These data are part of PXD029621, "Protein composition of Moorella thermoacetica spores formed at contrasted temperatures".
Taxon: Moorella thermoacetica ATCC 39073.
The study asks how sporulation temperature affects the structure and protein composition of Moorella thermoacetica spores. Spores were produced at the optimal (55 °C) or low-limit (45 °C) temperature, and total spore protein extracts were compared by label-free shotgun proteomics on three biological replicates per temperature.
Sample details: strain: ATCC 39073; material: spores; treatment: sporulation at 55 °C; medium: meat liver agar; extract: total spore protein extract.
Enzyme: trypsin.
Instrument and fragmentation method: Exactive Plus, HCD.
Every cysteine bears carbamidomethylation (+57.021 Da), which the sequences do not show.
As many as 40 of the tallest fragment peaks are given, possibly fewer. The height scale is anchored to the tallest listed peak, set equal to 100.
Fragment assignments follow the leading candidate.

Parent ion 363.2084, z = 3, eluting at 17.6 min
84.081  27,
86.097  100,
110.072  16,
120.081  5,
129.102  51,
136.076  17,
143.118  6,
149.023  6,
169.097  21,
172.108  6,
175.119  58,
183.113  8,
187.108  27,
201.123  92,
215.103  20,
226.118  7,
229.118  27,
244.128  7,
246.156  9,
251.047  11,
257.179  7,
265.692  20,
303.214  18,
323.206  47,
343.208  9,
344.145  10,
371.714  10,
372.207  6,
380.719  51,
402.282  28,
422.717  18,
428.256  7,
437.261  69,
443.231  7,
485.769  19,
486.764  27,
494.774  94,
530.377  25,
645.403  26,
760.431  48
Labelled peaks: 86.10 is immonium L/I, 494.77 is y8^2, 201.12 is internal DL-CO, 437.26 is y7^2, 175.12 is y1, 380.72 is y6^2, 760.43 is y6, 323.21 is y5^2, 402.28 is y3, 229.12 is internal DL, 84.08 is immonium K-NH3, 187.11 is a2, 645.40 is y5, 530.38 is y4, 265.69 is y4^2, 215.10 is b2, 485.77 is y8-H2O^2, 303.21 is y2, 344.15 is internal DLD, 371.71 is y6-H2O^2, 428.26 is y7-H2O^2, 257.18 is y4-NH3^2, 244.13 is internal N[Deamidated]K, 372.21 is y6-NH3^2
First choice: VDLDN[Deamidated]KVKR (prob. 99%)
Modified residues: deamidation on N5; Formula: C46H82N14O16; Calculated mass: 1086.6033 Da; Error: +0.0 ppm; Matched intensity: 79%; Cleavages seen: 8 of 8; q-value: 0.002; Order taken from the database: none